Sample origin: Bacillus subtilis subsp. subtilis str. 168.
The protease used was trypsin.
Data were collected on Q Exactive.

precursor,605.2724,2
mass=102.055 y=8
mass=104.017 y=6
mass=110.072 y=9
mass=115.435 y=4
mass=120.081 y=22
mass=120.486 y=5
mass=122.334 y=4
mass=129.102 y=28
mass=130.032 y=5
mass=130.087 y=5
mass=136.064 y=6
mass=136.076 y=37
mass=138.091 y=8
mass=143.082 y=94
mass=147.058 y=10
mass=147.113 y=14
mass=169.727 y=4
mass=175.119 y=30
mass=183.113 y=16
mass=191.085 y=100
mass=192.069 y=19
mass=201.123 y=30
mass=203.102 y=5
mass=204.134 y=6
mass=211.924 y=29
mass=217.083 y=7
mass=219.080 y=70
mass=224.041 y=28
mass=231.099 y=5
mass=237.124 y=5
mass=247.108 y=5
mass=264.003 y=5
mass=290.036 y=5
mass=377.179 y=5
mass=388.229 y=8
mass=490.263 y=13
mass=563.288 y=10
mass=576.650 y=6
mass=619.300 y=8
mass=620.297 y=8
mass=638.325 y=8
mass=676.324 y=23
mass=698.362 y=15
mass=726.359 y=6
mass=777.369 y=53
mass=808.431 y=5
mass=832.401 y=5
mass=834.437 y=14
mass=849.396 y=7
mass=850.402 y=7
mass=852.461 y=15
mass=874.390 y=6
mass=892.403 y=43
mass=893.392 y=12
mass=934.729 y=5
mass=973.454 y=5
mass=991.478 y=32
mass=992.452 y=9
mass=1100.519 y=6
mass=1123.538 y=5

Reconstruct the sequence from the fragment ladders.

Precursor: m/z 605.2724; charge: 2+; neutral mass: 1208.530 Da.

y ladder, read from the C-terminal end, beginning with water plus a proton (19.018):
y1 175.119: +156.101 = R
y3 377.179: +202.060 = a gap that could be A + M, or C + V, or D + S
y4 490.263: +113.084 = L/I
y5 619.300: +129.037 = E
y6 676.324: +57.024 = G
y7 777.369: +101.045 = T
y8 892.403: +115.034 = D
y9 991.478: +99.075 = V
From: last y ion; to: whole peptide (MH+); difference: 218.06 = a gap that could be A + M(+15.99), or M + S

The steps fix <gap 218.06>VDTGEL<gap 202.060>R, where a mass stands for residues that they leave open. L is written for L/I.

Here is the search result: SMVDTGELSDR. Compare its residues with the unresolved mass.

- SM: calculated 218.073, observed 218.06
- SD: calculated 202.059, observed 202.060
Total: 1208.534 Da calculated, 1208.530 Da from the precursor.

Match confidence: 0.99
Annotation:
191.085	a2
219.080	b2
777.369	y7
892.403	y8
991.478	y9
175.119	y1
201.123	int LS
676.324	y6
183.113	int LS-H2O
490.263	y4
619.300	y5
102.055	imm E
217.083	int DT
874.390	y8-H2O
973.454	y9-H2O
377.179	y3